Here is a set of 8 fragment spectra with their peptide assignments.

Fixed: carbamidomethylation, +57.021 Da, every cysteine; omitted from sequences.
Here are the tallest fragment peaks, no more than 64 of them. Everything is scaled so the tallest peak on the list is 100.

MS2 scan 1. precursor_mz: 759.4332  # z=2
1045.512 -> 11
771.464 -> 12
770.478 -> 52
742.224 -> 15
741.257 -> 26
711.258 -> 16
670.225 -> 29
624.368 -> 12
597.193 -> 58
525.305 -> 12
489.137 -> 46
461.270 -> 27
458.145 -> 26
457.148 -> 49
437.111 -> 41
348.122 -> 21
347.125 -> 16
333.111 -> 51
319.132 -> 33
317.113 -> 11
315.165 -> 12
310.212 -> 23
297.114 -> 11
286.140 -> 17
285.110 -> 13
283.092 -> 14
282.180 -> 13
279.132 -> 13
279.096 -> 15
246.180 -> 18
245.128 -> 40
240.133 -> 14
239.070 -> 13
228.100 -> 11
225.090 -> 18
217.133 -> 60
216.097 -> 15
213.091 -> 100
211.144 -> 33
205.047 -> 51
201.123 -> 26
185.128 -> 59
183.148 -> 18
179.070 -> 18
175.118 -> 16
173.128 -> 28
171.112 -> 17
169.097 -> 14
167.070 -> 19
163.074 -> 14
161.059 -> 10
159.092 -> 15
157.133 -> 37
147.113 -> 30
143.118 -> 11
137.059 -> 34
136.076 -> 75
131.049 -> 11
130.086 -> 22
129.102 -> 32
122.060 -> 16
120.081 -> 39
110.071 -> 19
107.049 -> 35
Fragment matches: y1-H2O = 129.102, y1-NH3 = 130.086, Y immonium = 136.076, y1 = 147.113, a2 = 157.133, b2 = 185.128, y2 = 246.180, y4 = 461.270, y7 = 770.478
Call: LAVDYSVPLVTNVK (prob. 0.90)
Molecular formula: C70H116N16O21
Calculated monoisotopic mass: 1516.8501 Da
Matched intensity: 21%
Bonds covered: 5 of 13
Protein match: Multifunctional protein URA2 (URA2, P07259)
Neutral mass: 1516.852 Da
Order not shown by the fragments: L1-A2, V3-V7, P8-V10, T11-N12

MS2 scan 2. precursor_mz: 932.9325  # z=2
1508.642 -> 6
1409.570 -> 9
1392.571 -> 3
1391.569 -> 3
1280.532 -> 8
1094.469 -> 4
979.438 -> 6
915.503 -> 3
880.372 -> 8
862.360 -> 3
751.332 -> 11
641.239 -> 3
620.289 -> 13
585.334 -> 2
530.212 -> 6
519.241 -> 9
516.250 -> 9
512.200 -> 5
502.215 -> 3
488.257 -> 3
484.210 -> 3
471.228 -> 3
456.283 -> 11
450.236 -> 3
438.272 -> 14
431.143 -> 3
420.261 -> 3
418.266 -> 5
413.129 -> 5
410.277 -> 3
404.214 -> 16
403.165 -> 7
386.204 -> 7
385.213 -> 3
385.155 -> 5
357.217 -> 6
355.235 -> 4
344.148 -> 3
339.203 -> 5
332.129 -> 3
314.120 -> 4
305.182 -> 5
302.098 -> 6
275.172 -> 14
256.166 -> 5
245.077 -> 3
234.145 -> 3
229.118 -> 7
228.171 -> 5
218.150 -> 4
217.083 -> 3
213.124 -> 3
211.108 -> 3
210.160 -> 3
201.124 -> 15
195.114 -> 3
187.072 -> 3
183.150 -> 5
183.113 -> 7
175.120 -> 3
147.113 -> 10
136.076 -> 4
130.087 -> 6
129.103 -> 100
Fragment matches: y1-H2O = 129.103, y1-NH3 = 130.087, y1 = 147.113, internal EG = 187.072, a2 = 201.124, b2-H2O = 211.108, internal TD = 217.083, y2 = 218.150, internal VK = 228.171, b2 = 229.118, internal ED = 245.077, y3 = 275.172, internal GED = 302.098, b3-H2O = 339.203, internal EDV = 344.148, b3 = 357.217, y4-H2O = 386.204, y4 = 404.214, internal EGED = 431.143, b4-H2O = 438.272, b4 = 456.283, y5-NH3 = 502.215, y5 = 519.241, y6 = 620.289, y7 = 751.332, y8-H2O = 862.360, y8 = 880.372, y9 = 979.438, y10 = 1094.469, y12 = 1280.532, y13-H2O = 1391.569, y13-H2O M+1 = 1392.571, y13 = 1409.570, y14 = 1508.642
Call: EVKVEGEDVEMTDEGAK (prob. 0.99)
Molecular formula: C76H125N19O33S
Calculated monoisotopic mass: 1863.8408 Da
Matched intensity: 73%
Bonds covered: 14 of 16
Protein match: Cell division control protein 48 (CDC48, P25694)
Neutral mass: 1863.850 Da
Order not shown by the fragments: E1-V2, G6-E7

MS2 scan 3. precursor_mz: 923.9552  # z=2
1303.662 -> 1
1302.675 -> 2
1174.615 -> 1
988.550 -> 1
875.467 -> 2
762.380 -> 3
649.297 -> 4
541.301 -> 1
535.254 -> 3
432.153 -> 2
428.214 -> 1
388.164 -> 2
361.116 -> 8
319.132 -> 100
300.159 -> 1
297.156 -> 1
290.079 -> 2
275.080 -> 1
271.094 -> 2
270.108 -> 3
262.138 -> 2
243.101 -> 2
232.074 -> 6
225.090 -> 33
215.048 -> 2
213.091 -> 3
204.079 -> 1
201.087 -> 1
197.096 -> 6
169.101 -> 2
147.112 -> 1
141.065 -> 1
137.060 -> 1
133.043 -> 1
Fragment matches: C(cam) immonium = 133.043, y1 = 147.112, a2 = 204.079, b2 = 232.074, y2 = 262.138, b3 = 361.116, b4 = 432.153, y4 = 535.254, y5 = 649.297, y6 = 762.380, y7 = 875.467, y8 = 988.550, y10 = 1174.615, y12 = 1302.675
Call: ACEALGAGEILLNCIDK (prob. 0.99)
Molecular formula: C77H131N21O27S2
Calculated monoisotopic mass: 1845.8965 Da
Matched intensity: 18%
Bonds covered: 12 of 16
Protein match: Imidazole glycerol phosphate synthase hisHF (HIS7, P33734)
Neutral mass: 1845.896 Da
Order not shown by the fragments: A1-C2, G6-A7, G8-E9, C14-I15

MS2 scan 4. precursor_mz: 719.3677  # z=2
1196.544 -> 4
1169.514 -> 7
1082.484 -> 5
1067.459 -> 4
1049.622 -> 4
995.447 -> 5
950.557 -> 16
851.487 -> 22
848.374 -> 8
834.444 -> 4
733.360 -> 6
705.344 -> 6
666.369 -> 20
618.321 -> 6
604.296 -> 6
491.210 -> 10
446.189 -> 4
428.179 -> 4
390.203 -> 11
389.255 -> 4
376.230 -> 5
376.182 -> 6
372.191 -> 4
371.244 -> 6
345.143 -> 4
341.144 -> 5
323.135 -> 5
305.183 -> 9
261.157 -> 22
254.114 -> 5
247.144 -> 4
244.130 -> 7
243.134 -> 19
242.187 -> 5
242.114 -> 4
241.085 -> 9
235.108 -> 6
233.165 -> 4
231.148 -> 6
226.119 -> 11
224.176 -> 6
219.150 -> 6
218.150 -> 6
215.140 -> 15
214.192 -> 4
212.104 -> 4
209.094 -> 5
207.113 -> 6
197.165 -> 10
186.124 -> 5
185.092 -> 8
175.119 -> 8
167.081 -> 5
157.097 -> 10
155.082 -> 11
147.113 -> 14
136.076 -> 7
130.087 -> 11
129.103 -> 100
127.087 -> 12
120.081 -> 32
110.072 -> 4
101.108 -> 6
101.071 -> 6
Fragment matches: Q immonium = 101.071, a1 = 101.108, F immonium = 120.081, y1-H2O = 129.103, y1-NH3 = 130.087, y1 = 147.113, a2 = 214.192, b2-H2O = 224.176, b2 = 242.187, y2-NH3 = 244.130, y2 = 261.157, internal SEQ = 345.143, b3-H2O = 371.244, y3 = 376.182, b3 = 389.255, internal SEQT = 446.189, y4 = 491.210, y5 = 604.296, y6 = 705.344, b7 = 834.444, y10 = 1196.544
Call: KLFSEQTLDDNK (prob. 0.99)
Molecular formula: C62H100N16O23
Calculated monoisotopic mass: 1436.7147 Da
Matched intensity: 45%
Bonds covered: 8 of 11
Protein match: Leucine--tRNA ligase, cytoplasmic (CDC60, P26637)
Neutral mass: 1436.721 Da
Order not shown by the fragments: K1-L2, S4-Q6

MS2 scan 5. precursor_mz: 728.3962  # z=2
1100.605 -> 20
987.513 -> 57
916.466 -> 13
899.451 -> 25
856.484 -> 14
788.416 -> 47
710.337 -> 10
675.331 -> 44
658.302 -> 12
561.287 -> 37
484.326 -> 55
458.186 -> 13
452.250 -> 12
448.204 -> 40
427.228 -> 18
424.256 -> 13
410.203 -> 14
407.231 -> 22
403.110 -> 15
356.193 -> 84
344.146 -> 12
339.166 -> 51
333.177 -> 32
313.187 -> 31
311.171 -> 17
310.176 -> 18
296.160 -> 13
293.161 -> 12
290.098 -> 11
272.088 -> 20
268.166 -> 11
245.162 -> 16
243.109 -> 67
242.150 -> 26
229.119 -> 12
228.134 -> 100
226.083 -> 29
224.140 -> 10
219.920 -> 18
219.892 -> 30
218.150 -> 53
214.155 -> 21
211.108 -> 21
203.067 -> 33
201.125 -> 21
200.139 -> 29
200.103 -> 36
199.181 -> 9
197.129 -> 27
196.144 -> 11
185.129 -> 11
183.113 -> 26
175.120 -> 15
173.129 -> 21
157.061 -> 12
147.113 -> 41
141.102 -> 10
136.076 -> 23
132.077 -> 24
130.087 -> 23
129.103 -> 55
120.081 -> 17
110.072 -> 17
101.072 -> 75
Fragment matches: Q immonium = 101.072, y1-H2O = 129.103, y1-NH3 = 130.087, y1 = 147.113, internal LA = 185.129, internal AQ = 200.103, a2 = 200.139, y2-NH3 = 201.125, b2-NH3 = 211.108, internal QL-CO = 214.155, y2 = 218.150, b2 = 228.134, internal LD = 229.119, internal QL = 242.150, internal NQ = 243.109, internal QLA = 313.187, y3 = 333.177, b3-NH3 = 339.166, internal LDD = 344.146, b3 = 356.193, internal NQLA = 427.228, y4 = 448.204, b4-NH3 = 452.250, internal NLDD = 458.186, y5 = 561.287, y6-NH3 = 658.302, y6 = 675.331, y7 = 788.416, y8-NH3 = 899.451, y8 = 916.466, y9 = 987.513, y10 = 1100.605
Call: INQLAQLNLDDAK (prob. 0.99)
Molecular formula: C62H106N18O22
Calculated monoisotopic mass: 1454.7729 Da
Matched intensity: 66%
Bonds covered: 11 of 12
Protein match: Periodic tryptophan protein 1 (PWP1, P21304)
Neutral mass: 1454.778 Da
Order not shown by the fragments: I1-N2

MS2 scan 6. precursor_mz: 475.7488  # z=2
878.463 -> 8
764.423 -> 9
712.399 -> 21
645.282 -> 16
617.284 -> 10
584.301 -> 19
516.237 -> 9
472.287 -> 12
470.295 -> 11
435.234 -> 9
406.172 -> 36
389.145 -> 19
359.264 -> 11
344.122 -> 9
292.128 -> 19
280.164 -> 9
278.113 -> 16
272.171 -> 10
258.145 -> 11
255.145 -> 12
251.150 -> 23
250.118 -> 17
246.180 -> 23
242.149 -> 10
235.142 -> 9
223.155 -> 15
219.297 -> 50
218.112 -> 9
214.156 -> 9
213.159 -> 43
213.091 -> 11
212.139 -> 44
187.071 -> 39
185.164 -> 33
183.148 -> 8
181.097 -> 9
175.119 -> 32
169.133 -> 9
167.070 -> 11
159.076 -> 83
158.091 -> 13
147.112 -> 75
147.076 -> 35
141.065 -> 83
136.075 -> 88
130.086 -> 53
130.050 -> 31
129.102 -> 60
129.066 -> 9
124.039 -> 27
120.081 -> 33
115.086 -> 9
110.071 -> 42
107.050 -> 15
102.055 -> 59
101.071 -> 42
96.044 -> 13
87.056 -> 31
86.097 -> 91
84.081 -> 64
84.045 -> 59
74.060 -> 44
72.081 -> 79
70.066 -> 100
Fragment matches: V immonium = 72.081, E-H2O immonium = 84.045, K-NH3 immonium = 84.081, L/I immonium = 86.097, N immonium = 87.056, Q immonium = 101.071, E immonium = 102.055, y1-H2O = 129.102, y1-NH3 = 130.086, Y immonium = 136.075, y1 = 147.112, a2 = 159.076, b2 = 187.071, y2 = 246.180, y3 = 359.264, internal NYQ = 406.172, y4-NH3 = 470.295, y6 = 764.423
Call: GENYQLVK (prob. 0.98)
Molecular formula: C42H67N11O14
Calculated monoisotopic mass: 949.4869 Da
Matched intensity: 48%
Bonds covered: 4 of 7
Protein match: Fatty acid synthase subunit alpha (FAS2, P19097)
Neutral mass: 949.483 Da
Order not shown by the fragments: G1-E2, N3-Q5

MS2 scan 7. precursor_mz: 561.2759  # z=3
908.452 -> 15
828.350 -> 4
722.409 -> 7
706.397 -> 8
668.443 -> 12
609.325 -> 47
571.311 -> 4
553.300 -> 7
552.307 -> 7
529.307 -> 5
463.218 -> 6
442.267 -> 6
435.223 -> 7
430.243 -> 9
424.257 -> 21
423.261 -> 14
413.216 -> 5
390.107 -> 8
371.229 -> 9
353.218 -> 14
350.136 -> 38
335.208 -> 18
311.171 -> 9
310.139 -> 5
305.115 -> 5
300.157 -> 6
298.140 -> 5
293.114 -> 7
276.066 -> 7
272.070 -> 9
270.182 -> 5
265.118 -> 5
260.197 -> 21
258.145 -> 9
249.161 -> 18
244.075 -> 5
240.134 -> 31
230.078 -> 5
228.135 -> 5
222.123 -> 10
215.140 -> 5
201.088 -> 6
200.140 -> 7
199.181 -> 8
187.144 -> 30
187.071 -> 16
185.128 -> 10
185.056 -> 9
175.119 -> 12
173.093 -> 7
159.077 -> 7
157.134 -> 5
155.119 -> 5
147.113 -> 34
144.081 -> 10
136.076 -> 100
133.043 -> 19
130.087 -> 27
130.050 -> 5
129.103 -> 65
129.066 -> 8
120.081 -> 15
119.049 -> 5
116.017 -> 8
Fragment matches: y1-H2O = 129.103, y1-NH3 = 130.087, C(cam) immonium = 133.043, Y immonium = 136.076, y1 = 147.113, internal LA-CO = 157.134, internal GE-CO = 159.077, internal AE-CO = 173.093, internal LA = 185.128, internal GE = 187.071, internal NI-CO = 200.140, internal AE = 201.088, internal NI = 228.135, internal DN = 230.078, b2-H2O = 240.134, b2 = 258.145, y2 = 260.197, internal EY-CO = 265.118, internal CD = 276.066, internal EY = 293.114, internal IGE = 300.157, internal GEY = 350.136, b3-H2O = 353.218, b3 = 371.229, internal CDN = 390.107, y3 = 423.261, b4-H2O = 424.257, b4 = 442.267, internal IGEY = 463.218, y4 = 552.307, b5-H2O = 553.300, b5 = 571.311, y5 = 609.325, y6 = 722.409, b7-H2O = 828.350
Call: EKLAECDNIGEYIK (prob. 0.99)
Molecular formula: C72H116N18O26S
Calculated monoisotopic mass: 1680.8029 Da
Matched intensity: 69%
Bonds covered: 10 of 13
Protein match: Dihydroxy-acid dehydratase, mitochondrial (ILV3, P39522)
Neutral mass: 1680.806 Da
Order not shown by the fragments: E1-K2, C6-N8

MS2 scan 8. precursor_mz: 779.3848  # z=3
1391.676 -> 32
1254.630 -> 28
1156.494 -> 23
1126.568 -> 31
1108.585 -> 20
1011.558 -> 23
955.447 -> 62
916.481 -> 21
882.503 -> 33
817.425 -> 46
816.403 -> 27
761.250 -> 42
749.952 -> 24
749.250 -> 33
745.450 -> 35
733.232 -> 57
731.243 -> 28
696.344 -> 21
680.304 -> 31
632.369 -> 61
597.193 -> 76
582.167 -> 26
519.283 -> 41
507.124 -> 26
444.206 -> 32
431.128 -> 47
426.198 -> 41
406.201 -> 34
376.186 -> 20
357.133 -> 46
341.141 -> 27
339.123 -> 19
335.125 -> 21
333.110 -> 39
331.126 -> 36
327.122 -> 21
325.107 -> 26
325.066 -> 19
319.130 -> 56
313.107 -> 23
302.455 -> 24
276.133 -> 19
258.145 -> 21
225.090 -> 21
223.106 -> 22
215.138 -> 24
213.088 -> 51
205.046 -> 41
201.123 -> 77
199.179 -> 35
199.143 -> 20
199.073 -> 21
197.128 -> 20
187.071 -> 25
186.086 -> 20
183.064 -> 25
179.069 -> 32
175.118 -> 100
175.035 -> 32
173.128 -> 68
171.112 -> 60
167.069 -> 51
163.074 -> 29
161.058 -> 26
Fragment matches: b2 = 171.112, y1 = 175.118, y4 = 406.201, y5 = 519.283, y6 = 632.369, y12(2+) = 696.344, y7 = 745.450, y8 = 882.503, y9 = 1011.558, y10-H2O = 1108.585, y10 = 1126.568, y11 = 1254.630, y12 = 1391.676
Call: GILSLDWCHQDEHLLLSSGR (prob. 0.99)
Molecular formula: C101H158N30O32S
Calculated monoisotopic mass: 2335.1379 Da
Matched intensity: 23%
Bonds covered: 11 of 19
Protein match: Protein transport protein SEC31 (SEC31, P38968)
Neutral mass: 2335.133 Da
Order not shown by the fragments: G1-I2, L3-C8, S17-G19

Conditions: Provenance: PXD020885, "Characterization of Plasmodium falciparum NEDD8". The sample analysed here came from Saccharomyces cerevisiae. The sample: strain: BY4741; material: anti-HA immunoprecipitate of cell lysate; genotype: rub1 deletion expressing HA-tagged P. falciparum NEDD8; treatment: anti-HA immunoprecipitation; medium: YPD; extract: in-gel tryptic digest. The proteins had been digested by trypsin. Acquisition: HCD on Q Exactive HF.